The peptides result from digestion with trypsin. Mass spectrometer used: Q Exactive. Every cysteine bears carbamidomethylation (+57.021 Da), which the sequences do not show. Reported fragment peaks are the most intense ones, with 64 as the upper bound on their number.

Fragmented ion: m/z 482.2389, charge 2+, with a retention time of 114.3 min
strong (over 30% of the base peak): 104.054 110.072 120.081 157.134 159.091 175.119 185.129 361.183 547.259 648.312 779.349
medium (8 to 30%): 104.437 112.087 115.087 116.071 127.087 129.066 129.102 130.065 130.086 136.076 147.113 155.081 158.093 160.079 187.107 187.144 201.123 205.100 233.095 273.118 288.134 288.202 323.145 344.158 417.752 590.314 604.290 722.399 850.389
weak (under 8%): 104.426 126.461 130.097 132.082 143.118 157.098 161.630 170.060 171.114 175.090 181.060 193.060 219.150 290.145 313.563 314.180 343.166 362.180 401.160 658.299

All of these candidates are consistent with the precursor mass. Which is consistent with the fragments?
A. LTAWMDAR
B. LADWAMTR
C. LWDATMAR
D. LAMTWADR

Answer: D
Count of matched b and y ions: 3 for A, 4 for B, 2 for C and 8 for D.

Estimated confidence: 99%
Annotation: 175.119 (y1+), 157.134 (a2+), 779.349 (y6+), 185.129 (b2+), 104.054 (immonium M), 648.312 (y5+), 547.259 (y4+), 159.091 (immonium W), 361.183 (y3+), 850.389 (y7+), 158.093 (y1-NH3+), 205.100 (internal MT-CO), 112.087 (immonium R-NH3), 344.158 (y3-NH3+), 233.095 (internal MT), 288.134 (internal TW), 273.118 (y2-NH3+), 290.145 (y2+)